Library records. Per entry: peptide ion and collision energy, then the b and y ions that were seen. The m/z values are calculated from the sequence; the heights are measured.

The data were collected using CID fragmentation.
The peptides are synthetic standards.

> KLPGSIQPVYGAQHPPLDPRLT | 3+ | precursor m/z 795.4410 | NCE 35
[950.01, 100] [b18++]
[486.30, 52] [y4+]
[951.52, 30] [y17++]
[1072.07, 13] [y20++]
[830.94, 6] [y15++]
[908.52, 5] [y8+]
[738.90, 4] [b14++]
[454.76, 2] [y8++]
[1476.80, 2] [b14+]
[724.44, 1] [b7+]
[732.88, 1] [y13++]
[1128.61, 1] [y21++]

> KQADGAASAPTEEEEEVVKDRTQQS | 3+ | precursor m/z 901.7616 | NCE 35
[1131.03, 100] [y21++]
[1224.06, 58] [y23++]
[952.45, 51] [y16++]
[1067.00, 47] [y19++]
[1031.48, 46] [y18++]
[862.44, 34] [y7+]
[734.34, 30] [y6+]
[961.51, 30] [y8+]
[987.97, 26] [y17++]
[1188.54, 26] [y22++]
[853.40, 24] [y14++]
[619.32, 20] [y5+]
[1189.62, 20] [y10+]
[800.39, 17] [b9+]
[443.22, 13] [b4+]
[1060.57, 12] [y9+]
[1288.09, 12] [y24++]
[1042.98, 10] [b20++]
[1102.52, 10] [y20++]
[788.88, 8] [y13++]
[1171.56, 8] [b22++]
[1235.59, 8] [b23++]
[642.32, 7] [b7+]
[729.35, 7] [b8+]
[757.83, 7] [b15++]
[571.28, 6] [b6+]
[822.36, 6] [b16++]
[1121.04, 6] [b21++]
[1318.66, 5] [y11+]
[530.79, 4] [y9++]
[595.31, 4] [y10++]
[659.83, 4] [y11++]
[1127.53, 4] [b12+]
[481.26, 3] [y8++]
[724.35, 3] [y12++]
[1256.58, 3] [b13+]
[1385.62, 3] [b14+]
[1447.70, 3] [y12+]
[1514.66, 3] [b15+]
[1903.89, 3] [y16+]
[310.16, 2] [y5++]
[328.20, 2] [b3+]
[431.72, 2] [y7++]
[693.31, 2] [b14++]
[871.89, 2] [b17++]
[921.42, 2] [b18++]
[998.49, 2] [b11+]
[1576.74, 2] [y13+]
[1643.70, 2] [b16+]
[1742.77, 2] [b17+]
[463.21, 1] [y4+]
[500.25, 1] [b5+]
[985.47, 1] [b19++]

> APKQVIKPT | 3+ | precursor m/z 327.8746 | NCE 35
[455.79, 100] [y8++]
[458.30, 44] [y4+]
[345.21, 25] [y3+]
[407.26, 22] [y7++]
[425.25, 20] [b4+]
[319.21, 19] [b6++]
[279.19, 16] [y5++]
[431.78, 15] [b8++]
[262.66, 14] [b5++]
[524.32, 12] [b5+]
[297.19, 11] [b3+]
[229.65, 9] [y4++]
[213.13, 8] [b4++]
[217.12, 8] [y2+]
[557.37, 7] [y5+]
[169.10, 4] [b2+]
[383.25, 4] [b7++]
[120.07, 3] [y1+]
[685.42, 1] [y6+]

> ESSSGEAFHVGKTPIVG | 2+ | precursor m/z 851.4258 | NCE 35
[813.91, 100] [b16++]
[795.32, 38] [b8+]
[764.38, 37] [b15++]
[1031.44, 36] [b10+]
[671.41, 32] [y7+]
[907.54, 25] [y9+]
[786.90, 20] [y16++]
[385.24, 19] [y4+]
[770.48, 18] [y8+]
[932.37, 17] [b9+]
[1216.56, 16] [b12+]
[743.39, 15] [y15++]
[1317.61, 15] [b13+]
[1125.64, 10] [y11+]
[659.31, 9] [b13++]
[1054.60, 9] [y10+]
[699.87, 8] [y14++]
[707.83, 8] [b14++]
[1088.46, 8] [b11+]
[614.39, 7] [y6+]
[656.36, 7] [y13++]
[385.74, 6] [y8++]
[648.25, 6] [b7+]
[486.29, 5] [y5+]
[544.74, 3] [b11++]
[577.21, 3] [b6+]
[627.85, 3] [y12++]
[1311.71, 3] [y13+]
[466.69, 2] [b9++]
[516.23, 2] [b10++]
[1398.74, 2] [y14+]
[391.15, 1] [b4+]
[563.32, 1] [y11++]
[608.78, 1] [b12++]
[1254.68, 1] [y12+]

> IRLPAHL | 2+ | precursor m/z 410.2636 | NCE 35
[344.72, 100] [b6++]
[353.72, 58] [y6++]
[551.37, 41] [b5+]
[269.16, 9] [y2+]
[688.43, 6] [b6+]
[550.33, 5] [y5+]
[270.19, 4] [b2+]
[383.28, 3] [b3+]
[437.25, 2] [y4+]
[340.20, 1] [y3+]
[706.44, 1] [y6+]

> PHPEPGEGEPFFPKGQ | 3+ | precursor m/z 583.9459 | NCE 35
[410.72, 100] [y7++]
[465.70, 55] [b9++]
[930.40, 42] [b9+]
[503.75, 28] [y9++]
[820.44, 27] [y7+]
[661.30, 22] [b12++]
[429.25, 15] [y4+]
[576.31, 14] [y5+]
[514.23, 10] [b10++]
[744.33, 6] [b7+]
[461.21, 5] [b4+]
[558.27, 5] [b5+]
[645.31, 5] [y12++]
[723.38, 5] [y6+]
[568.27, 4] [y10++]
[758.36, 4] [y14++]
[235.12, 3] [b2+]
[802.38, 3] [b15++]
[401.18, 2] [b8++]
[475.24, 2] [y8++]
[801.35, 2] [b8+]
[1006.50, 2] [y9+]
[332.19, 1] [y3+]
[773.87, 1] [b14++]

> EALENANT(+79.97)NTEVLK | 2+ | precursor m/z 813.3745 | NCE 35
[1183.54, 100] [y10+]
[713.33, 85] [y12++]
[1069.49, 57] [y9+]
[998.46, 51] [y8+]
[589.36, 28] [y5+]
[260.20, 27] [y2+]
[488.31, 26] [y4+]
[359.27, 25] [y3+]
[884.41, 25] [y7+]
[703.40, 21] [y6+]
[1366.55, 21] [b12+]
[656.79, 20] [y11++]
[748.85, 16] [y13++]
[443.21, 14] [b4+]
[592.27, 14] [y10++]
[628.29, 11] [b6+]
[742.34, 11] [b7+]
[1479.64, 11] [b13+]
[1267.48, 8] [b11+]
[1312.58, 8] [y11+]
[314.17, 7] [b3+]
[557.26, 7] [b5+]
[1138.44, 6] [b10+]
[535.25, 5] [y9++]
[499.73, 2] [y8++]
[1037.39, 2] [b9+]
[1425.66, 2] [y12+]
[923.35, 1] [b8+]

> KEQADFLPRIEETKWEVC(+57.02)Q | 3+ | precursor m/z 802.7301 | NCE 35
[1050.54, 100] [b17++]
[1139.54, 95] [y18++]
[917.96, 82] [y14++]
[1075.02, 56] [y17++]
[1130.56, 56] [b18++]
[1001.01, 45] [b16++]
[787.89, 43] [y12++]
[1010.99, 38] [y16++]
[728.88, 25] [b12++]
[975.47, 25] [y15++]
[572.27, 24] [b5+]
[721.30, 24] [y5+]
[843.45, 24] [b14++]
[307.11, 22] [y2+]
[779.40, 22] [b13++]
[936.49, 19] [b15++]
[844.43, 18] [y13++]
[739.36, 16] [y11++]
[664.35, 15] [b11++]
[950.44, 12] [y7+]
[832.42, 11] [b7+]
[543.29, 7] [b9++]
[406.18, 6] [y3+]
[849.39, 6] [y6+]
[1079.48, 5] [y8+]
[535.22, 4] [y4+]
[719.34, 4] [b6+]
[1085.57, 4] [b9+]
[1477.71, 4] [y11+]
[1557.79, 4] [b13+]
[258.14, 3] [b2+]
[1574.76, 3] [y12+]
[457.24, 2] [b4+]
[540.24, 2] [y8++]
[599.83, 2] [b10++]
[604.77, 2] [y9++]
[661.31, 2] [y10++]
[929.47, 2] [b8+]
[1208.53, 2] [y9+]
[1456.74, 2] [b12+]
[386.20, 1] [b3+]
[416.71, 1] [b7++]
[475.72, 1] [y7++]
[1321.61, 1] [y10+]
[1327.70, 1] [b11+]

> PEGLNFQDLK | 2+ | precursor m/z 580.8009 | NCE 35
[934.50, 100] [y8+]
[901.41, 88] [b8+]
[764.39, 39] [y6+]
[260.20, 38] [y2+]
[650.35, 19] [y5+]
[227.10, 18] [b2+]
[1063.54, 18] [y9+]
[503.28, 11] [y4+]
[284.12, 9] [b3+]
[397.21, 9] [b4+]
[1014.49, 9] [b9+]
[375.22, 8] [y3+]
[511.25, 7] [b5+]
[658.32, 7] [b6+]
[786.38, 6] [b7+]
[877.48, 6] [y7+]
[467.75, 5] [y8++]
[532.27, 3] [y9++]

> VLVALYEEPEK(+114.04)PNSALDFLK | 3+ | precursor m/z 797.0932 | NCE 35
[1089.06, 100] [y18++]
[1004.54, 66] [y9+]
[1039.53, 64] [y17++]
[947.47, 57] [y15++]
[736.89, 34] [y12++]
[865.93, 30] [y14++]
[788.46, 22] [b7+]
[1004.01, 22] [y16++]
[502.77, 20] [y9++]
[623.84, 16] [y10++]
[917.50, 15] [b8+]
[496.35, 13] [b5+]
[659.41, 13] [b6+]
[397.23, 9] [y7++]
[706.41, 9] [y6+]
[693.37, 8] [b11++]
[383.27, 6] [b4+]
[1065.54, 6] [b18++]
[522.29, 4] [y4+]
[688.36, 4] [y11++]
[1143.59, 4] [b10+]
[1145.60, 4] [y19++]
[312.23, 3] [b3+]
[407.27, 3] [y3+]
[635.38, 3] [y5+]
[741.90, 3] [b12++]
[842.43, 3] [b14++]
[907.49, 3] [y8+]
[1385.73, 3] [b11+]
[801.41, 2] [y13++]
[934.49, 2] [b16++]
[992.01, 2] [b17++]
[1122.08, 2] [b19++]
[454.25, 1] [y8++]
[1472.77, 1] [y12+]

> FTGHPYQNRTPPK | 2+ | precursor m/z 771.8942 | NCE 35
[1100.58, 100] [y9+]
[1101.52, 55] [b9+]
[443.20, 25] [b4+]
[698.36, 25] [y12++]
[1202.57, 25] [b10+]
[341.22, 20] [y3+]
[550.80, 15] [y9++]
[647.84, 15] [y11++]
[840.47, 15] [y7+]
[619.33, 10] [y10++]
[703.32, 10] [b6+]
[712.41, 10] [y6+]
[831.38, 5] [b7+]
[1003.53, 5] [y8+]

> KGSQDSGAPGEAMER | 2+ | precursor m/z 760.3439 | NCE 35
[789.36, 100] [y7+]
[1004.45, 67] [y10+]
[731.33, 43] [b8+]
[917.41, 27] [y9+]
[516.24, 25] [b5+]
[1391.59, 25] [y14+]
[506.24, 21] [y4+]
[1119.47, 21] [y11+]
[860.39, 18] [y8+]
[603.27, 16] [b6+]
[696.30, 13] [y14++]
[1014.45, 13] [b11+]
[624.27, 12] [y12++]
[660.29, 12] [b7+]
[673.29, 12] [b14++]
[667.79, 10] [y13++]
[1345.57, 10] [b14+]
[1216.53, 7] [b13+]
[507.73, 6] [b11++]
[1247.53, 6] [y12+]
[1334.56, 6] [y13+]
[401.21, 4] [b4+]
[435.20, 4] [y3+]
[443.21, 4] [b10++]
[459.21, 4] [y9++]
[635.28, 4] [y5+]
[692.30, 4] [y6+]
[885.41, 4] [b10+]
[304.16, 3] [y2+]
[366.17, 3] [b8++]
[430.70, 3] [y8++]
[543.25, 3] [b12++]
[560.24, 3] [y11++]
[828.38, 3] [b9+]
[1085.49, 3] [b12+]
[273.16, 1] [b3+]
[395.18, 1] [y7++]
[502.73, 1] [y10++]
[608.77, 1] [b13++]

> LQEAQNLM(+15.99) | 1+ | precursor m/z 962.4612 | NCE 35
[797.42, 100] [b7+]
[684.33, 20] [b6+]
[521.24, 15] [y4+]
[592.28, 15] [y5+]
[721.32, 15] [y6+]
[570.29, 14] [b5+]
[442.23, 6] [b4+]
[393.18, 5] [y3+]
[371.19, 4] [b3+]
[849.38, 2] [y7+]
[279.14, 1] [y2+]